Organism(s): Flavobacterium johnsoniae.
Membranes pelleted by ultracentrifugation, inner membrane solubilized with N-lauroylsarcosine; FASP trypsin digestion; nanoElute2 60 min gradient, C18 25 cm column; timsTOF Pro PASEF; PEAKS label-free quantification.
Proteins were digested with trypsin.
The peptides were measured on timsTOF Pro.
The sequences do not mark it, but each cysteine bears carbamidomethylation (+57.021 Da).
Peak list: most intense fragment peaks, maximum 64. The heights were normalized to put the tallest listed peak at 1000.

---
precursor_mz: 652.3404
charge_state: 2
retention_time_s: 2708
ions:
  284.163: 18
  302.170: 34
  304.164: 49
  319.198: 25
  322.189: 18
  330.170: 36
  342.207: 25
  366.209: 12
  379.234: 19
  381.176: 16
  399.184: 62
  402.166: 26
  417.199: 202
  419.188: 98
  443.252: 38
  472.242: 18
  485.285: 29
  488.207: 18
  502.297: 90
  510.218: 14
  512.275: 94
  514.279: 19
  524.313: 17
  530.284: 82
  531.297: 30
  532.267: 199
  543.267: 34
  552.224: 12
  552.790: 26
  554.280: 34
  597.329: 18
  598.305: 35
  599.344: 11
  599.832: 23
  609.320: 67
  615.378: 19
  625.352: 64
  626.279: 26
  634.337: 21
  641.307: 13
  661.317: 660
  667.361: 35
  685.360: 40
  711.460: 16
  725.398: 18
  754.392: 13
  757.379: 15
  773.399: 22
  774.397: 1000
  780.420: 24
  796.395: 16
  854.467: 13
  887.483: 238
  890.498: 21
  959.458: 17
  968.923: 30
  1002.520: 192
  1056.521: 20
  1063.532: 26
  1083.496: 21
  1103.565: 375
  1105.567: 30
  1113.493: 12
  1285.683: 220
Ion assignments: 304.164 y2 +ER | 419.188 y3 +D | 532.267 y4 +I | 661.317 y5 +E | 774.397 y6 +L | 887.483 y7 +I | 1002.520 y8 +D | 1103.565 y9 +T | 302.170 b3 +SLT | 417.199 b4 +D | 530.284 b5 +I | 402.166 y3-NH3 | 757.379 y6-NH3 | 543.267 y9-H2O^2 | 284.163 b3-H2O | 399.184 b4-H2O | 512.275 b5-H2O | 625.352 b6-H2O | 754.392 b7-H2O | 443.252 LTDI internal
Match: SLTDILEIDER
How sure: near certain
Could also be: none
Modifications: none; Chemical formula: C55H94N14O22; Mass error: -0.4 ppm; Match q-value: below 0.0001; Neutral mass: 1302.666 Da; Stretches of unproven order: S1-L2, E10-R11